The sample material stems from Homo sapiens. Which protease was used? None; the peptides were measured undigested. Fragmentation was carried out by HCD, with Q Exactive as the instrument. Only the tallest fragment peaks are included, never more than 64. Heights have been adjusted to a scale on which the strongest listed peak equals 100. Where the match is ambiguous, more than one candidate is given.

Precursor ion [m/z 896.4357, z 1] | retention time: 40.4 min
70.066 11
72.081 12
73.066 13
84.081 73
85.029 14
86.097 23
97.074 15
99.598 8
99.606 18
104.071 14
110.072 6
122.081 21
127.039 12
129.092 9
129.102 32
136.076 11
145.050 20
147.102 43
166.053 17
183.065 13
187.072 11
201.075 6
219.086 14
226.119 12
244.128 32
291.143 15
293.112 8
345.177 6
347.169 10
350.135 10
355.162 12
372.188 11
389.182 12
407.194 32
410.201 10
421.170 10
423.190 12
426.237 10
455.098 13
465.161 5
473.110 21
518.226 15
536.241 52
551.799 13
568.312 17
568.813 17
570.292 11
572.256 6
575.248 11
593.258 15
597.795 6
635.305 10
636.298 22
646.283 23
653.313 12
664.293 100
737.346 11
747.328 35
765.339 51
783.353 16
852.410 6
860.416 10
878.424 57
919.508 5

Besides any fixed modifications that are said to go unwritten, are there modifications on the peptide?
Modifications to report: none.

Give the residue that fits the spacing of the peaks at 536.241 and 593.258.
Gap 57.017: glycine (G), residue mass 57.021.

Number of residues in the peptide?
Length: 8 residues.

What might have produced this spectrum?
KDYEGATL (very strong, 99%)

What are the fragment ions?
84.08 [imm. K-NH3]; 86.10 [imm. L/I]; 136.08 [imm. Y]; 187.07 [int(EG)]; 244.13 [b2]; 293.11 [int(YE)]; 350.14 [int(YEG)]; 407.19 [b3]; 421.17 [int(YEGA)]; 465.16 [int(DYEG)]; 518.23 [b4-H2O]; 536.24 [b4]; 575.25 [b5-H2O]; 593.26 [b5]; 635.31 [y6-H2O]; 636.30 [a6]; 646.28 [b6-H2O]; 653.31 [y6]; 664.29 [b6]; 737.35 [a7]; 747.33 [b7-H2O]; 765.34 [b7]; 878.42 [p-H2O]

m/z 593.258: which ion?
Assignment for m/z 593.258: b5, i.e. the first 5 residues (KDYEG), charge 1+.

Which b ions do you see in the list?
b2, b3, b4, b5, b6 and b7.

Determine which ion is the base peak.
m/z 664.293 represents b6, namely the first 6 residues (KDYEGA), charge 1+.